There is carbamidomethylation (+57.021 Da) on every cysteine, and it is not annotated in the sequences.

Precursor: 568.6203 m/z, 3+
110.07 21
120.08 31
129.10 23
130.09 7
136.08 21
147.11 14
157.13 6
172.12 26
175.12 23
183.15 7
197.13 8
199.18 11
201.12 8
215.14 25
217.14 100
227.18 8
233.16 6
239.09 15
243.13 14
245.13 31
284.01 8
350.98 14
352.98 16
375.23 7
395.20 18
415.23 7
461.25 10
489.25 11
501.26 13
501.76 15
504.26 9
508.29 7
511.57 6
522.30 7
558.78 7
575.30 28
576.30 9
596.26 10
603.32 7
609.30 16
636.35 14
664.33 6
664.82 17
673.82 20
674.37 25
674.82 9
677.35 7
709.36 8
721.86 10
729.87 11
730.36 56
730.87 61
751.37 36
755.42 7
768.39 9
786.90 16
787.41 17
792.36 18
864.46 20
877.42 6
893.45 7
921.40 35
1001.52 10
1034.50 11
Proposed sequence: MLLETDHIN(deam)QIGYR - 98%
Precursor error: +2.5 ppm | Source protein: Mediator of RNA polymerase II transcription subunit 23 (MED23, Q9ULK4) | Residues: 796-809 | Taxon: Homo sapiens | Precursor neutral mass: 1702.839 Da
Peak labels: 175.12 = y1; 395.20 = y3; 508.29 = y4; 636.35 = y5; 751.37 = y6; 864.46 = y7; 1001.52 = y8; 501.26 = y8++; 558.78 = y9++; 609.30 = y10++; 673.82 = y11++; 730.36 = y12++; 786.90 = y13++; 245.13 = b2; 664.82 = y11-H2O++; 721.86 = y12-NH3++; 217.14 = a2; 199.18 = internal LL-CO; 215.14 = internal LE-CO; 227.18 = internal LL; 243.13 = internal LE; 110.07 = Imm-H; 136.08 = Imm-Y; 501.76 = y8++ isotope; 730.87 = y12++ isotope; 787.41 = y13++ isotope

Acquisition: The biological source of the sample is Homo sapiens. The peptides come from proteins digested with trypsin. The data were collected using HCD fragmentation.